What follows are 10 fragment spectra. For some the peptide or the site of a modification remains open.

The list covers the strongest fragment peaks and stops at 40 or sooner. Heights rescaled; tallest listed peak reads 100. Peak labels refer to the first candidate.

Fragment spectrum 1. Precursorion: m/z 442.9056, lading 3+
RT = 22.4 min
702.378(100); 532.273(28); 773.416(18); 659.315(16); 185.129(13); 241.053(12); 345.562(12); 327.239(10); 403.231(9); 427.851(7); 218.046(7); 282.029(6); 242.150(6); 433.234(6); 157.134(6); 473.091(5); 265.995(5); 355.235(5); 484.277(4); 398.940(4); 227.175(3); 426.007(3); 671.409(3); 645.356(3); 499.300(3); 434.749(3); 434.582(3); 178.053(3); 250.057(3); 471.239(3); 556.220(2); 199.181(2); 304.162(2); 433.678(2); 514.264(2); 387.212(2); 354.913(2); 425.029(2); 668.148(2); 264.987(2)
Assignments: 499.30 [y4]; 185.13 [b2 +LA]; 157.13 [a2]
Call: LAAESIENPQVR, possible

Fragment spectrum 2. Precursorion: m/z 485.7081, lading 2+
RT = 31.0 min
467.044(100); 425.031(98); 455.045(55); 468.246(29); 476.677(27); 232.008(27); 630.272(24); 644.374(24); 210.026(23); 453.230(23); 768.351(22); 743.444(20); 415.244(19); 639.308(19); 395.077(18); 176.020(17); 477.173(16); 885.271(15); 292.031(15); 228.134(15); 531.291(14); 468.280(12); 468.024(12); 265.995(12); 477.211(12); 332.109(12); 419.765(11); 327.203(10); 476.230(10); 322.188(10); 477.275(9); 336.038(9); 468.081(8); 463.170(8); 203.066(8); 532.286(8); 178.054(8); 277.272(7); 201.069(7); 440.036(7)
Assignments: 322.19 [y2 +FR]; 453.23 [y3 +M]; 639.31 [y4 +W]; 768.35 [y5 +E]; 203.07 [b2 +SD]; 332.11 [b3 +E]
Call: SDEWMFR, probable

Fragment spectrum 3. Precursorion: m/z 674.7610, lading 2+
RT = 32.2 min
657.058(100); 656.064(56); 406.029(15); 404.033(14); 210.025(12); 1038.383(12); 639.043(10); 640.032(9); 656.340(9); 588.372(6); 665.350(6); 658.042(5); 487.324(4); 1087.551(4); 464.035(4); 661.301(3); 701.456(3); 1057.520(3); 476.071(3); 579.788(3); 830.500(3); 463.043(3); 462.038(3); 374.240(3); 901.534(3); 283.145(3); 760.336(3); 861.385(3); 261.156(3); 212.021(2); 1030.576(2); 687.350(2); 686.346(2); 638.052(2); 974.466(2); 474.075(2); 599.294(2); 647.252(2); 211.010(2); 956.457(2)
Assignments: 261.16 [y2 +NK]; 1038.38 [y8]; 283.15 [a2]
Call: YFDDDDMWNK, possible

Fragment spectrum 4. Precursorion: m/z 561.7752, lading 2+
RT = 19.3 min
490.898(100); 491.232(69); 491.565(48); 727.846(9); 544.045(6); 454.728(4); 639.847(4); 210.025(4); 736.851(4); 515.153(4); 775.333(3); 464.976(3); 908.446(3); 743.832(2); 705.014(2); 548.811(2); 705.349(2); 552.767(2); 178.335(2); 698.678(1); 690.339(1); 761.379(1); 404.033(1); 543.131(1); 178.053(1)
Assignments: 690.34 [y6]; 761.38 [y7 +A]; 908.45 [y8 +F]; 454.73 [y8^2]; 552.77 [prec-H2O^2]
Call: DVFAQTNEAK, probable

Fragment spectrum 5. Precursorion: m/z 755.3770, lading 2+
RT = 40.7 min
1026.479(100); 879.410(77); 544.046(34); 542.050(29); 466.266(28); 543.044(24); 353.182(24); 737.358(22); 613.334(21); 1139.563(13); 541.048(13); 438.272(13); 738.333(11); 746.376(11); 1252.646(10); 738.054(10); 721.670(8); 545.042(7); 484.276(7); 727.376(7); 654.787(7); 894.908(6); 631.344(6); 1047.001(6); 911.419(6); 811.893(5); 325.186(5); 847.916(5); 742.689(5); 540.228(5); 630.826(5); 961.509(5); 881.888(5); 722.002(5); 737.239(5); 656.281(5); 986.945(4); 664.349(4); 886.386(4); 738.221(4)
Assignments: 540.23 [y4]; 879.41 [y7 +PEI]; 1026.48 [y8 +F]; 1139.56 [y9 +I]; 1252.65 [y10 +L]; 484.28 [b4]; 631.34 [b5 +F]; 353.18 [b3-H2O]; 466.27 [b4-H2O]; 613.33 [b5-H2O]; 746.38 [prec-H2O^2]
Call: EQLIFPEIDYDK, probable

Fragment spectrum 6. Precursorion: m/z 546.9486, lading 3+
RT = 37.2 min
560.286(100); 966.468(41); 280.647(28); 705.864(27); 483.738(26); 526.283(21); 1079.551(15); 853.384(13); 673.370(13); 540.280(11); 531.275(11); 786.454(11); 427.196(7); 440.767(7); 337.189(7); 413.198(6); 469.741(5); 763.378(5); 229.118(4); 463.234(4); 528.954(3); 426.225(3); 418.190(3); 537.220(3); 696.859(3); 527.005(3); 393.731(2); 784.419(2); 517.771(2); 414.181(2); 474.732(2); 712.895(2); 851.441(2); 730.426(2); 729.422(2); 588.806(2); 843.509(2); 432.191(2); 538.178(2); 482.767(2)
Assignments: 463.23 [y4]; 560.29 [y5 +P]; 280.65 [y5^2]; 673.37 [y6 +I]; 337.19 [y6^2]; 786.45 [y7 +I]; 393.73 [y7^2]; 705.86 [y12^2]; 763.38 [y13^2 +D]; 229.12 [b2 +LD]; 853.38 [b7]; 427.20 [b7^2]; 966.47 [b8 +I]; 483.74 [b8^2]; 1079.55 [b9 +I]; 540.28 [b9^2]; 588.81 [b10^2 +P]; 696.86 [y12-H2O^2]; 418.19 [b7-H2O^2]; 474.73 [b8-H2O^2]; 531.28 [b9-H2O^2]; 414.18 [internal-PGMQ]
Call: LDWDHSVIIPGMQK, probable

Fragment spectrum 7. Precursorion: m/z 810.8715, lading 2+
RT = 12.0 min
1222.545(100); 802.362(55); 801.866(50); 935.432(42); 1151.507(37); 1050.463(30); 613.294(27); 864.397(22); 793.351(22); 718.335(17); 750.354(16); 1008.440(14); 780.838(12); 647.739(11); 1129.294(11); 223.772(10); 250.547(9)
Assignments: 613.29 [y5]; 750.35 [y6 +H]; 864.40 [y7 +N]; 935.43 [y8 +A]; 1050.46 [y9 +D]; 1151.51 [y10 +T]; 1222.55 [y11 +A]; 718.34 [y13^2 +NV]; 1008.44 [b10]; 801.87 [prec-H2O^2]; 802.36 [prec-NH3^2]
Call: ANNVATDANHSYTSR, confident

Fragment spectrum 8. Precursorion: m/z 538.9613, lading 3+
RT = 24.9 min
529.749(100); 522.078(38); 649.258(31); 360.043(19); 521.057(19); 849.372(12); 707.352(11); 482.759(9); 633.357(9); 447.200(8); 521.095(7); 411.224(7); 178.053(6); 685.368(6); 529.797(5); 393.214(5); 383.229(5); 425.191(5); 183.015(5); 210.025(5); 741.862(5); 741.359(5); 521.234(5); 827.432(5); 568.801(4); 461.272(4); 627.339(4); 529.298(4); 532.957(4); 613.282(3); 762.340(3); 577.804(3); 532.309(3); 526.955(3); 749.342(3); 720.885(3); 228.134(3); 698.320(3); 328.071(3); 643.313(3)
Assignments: 461.27 [y4]; 532.31 [y5 +A]; 633.36 [y6 +T]; 228.13 [b3 +VGA]; 685.37 [y14-H2O^2]; 720.89 [y15-H2O^2]; 532.96 [prec-H2O^3]
Call: VGAPTVEGATVTATVNK, probable

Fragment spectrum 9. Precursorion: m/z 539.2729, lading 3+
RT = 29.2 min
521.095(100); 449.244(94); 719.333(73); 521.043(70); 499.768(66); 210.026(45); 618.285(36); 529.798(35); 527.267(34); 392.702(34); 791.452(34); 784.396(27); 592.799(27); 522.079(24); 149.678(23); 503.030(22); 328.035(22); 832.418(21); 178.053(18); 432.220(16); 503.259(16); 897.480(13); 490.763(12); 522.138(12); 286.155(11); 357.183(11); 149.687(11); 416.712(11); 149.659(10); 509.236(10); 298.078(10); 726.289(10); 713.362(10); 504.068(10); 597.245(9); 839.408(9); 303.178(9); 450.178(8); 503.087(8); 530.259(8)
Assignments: 303.18 [y2 +QR]; 432.22 [y3 +E]; 503.26 [y4 +A]; 618.29 [y5 +D]; 719.33 [y6 +T]; 832.42 [y7 +I]; 416.71 [y7^2]; 713.36 [b7]; 784.40 [b8 +A]; 897.48 [b9 +I]
Call: QNASLQAAITDAEQR, confident

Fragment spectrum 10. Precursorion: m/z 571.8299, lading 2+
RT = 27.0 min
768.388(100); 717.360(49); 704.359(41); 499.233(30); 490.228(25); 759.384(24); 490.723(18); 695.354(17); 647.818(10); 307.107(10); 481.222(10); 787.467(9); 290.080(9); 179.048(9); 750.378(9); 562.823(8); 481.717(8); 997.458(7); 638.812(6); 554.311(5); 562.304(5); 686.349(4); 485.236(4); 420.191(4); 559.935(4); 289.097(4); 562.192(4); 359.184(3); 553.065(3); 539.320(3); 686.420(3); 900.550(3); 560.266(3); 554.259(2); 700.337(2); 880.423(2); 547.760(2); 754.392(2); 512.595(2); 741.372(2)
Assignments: 686.42 [y7]; 787.47 [y8 +T]; 900.55 [y9 +L]; 554.26 [b6-NH3]; 562.82 [prec-H2O^2]
Call: GNALTNGVGVLK, probable

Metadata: Organism: Staphylococcus aureus. Live cells labelled with biotinylated probes (2 µM) or DMSO, lysed in RIPA, streptavidin enrichment, on-bead trypsin digestion, C18 cleanup; nanoLC C18 60 min gradient, Orbitrap Exploris 480 DDA Top20; Proteome Discoverer 2.5. Proteins were digested with trypsin. Frag. method: CID.